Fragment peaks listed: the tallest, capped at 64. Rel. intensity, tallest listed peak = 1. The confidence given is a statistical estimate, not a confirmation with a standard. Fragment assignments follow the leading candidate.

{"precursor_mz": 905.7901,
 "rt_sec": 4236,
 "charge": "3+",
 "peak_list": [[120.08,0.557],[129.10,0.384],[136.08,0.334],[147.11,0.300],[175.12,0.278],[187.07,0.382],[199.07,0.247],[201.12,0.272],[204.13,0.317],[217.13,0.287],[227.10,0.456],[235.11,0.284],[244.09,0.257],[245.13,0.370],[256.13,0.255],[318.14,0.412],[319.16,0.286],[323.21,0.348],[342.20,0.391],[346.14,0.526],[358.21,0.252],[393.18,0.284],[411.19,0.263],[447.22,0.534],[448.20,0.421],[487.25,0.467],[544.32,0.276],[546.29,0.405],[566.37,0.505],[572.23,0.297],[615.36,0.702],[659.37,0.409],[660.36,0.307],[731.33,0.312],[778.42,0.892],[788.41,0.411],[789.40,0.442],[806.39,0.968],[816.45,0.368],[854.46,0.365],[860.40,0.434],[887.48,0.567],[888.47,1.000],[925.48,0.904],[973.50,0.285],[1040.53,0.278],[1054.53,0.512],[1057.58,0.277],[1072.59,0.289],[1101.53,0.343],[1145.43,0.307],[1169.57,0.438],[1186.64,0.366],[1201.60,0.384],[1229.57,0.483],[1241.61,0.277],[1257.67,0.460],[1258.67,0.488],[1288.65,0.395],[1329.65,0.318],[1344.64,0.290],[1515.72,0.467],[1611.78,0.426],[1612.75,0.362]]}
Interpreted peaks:
- y1+ +K, 147.11
- y7+, 816.45
- y9+ +LQ, 1057.58
- y10+ +E, 1186.64
- y11+ +A, 1257.67
- b8+, 860.40
- b9+ +L, 973.50
- b9++, 487.25
- b10+ +Q, 1101.53
- b12+ +DQ, 1344.64
- y1-H2O+, 129.10
- b19-H2O++, 1040.53
- y11+ 13C, 1258.67
Possible identities:
  KLDGETTDLQDQIAELQAQIDELK picked at isotope +1, doubtful
  KLDGETTDLQDQIAELQ[Deamidated]AQIDELK, doubtful

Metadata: For digestion, trypsin was used. The peptide ions were fragmented by HCD; the mass spectrometer was Orbitrap Fusion Lumos.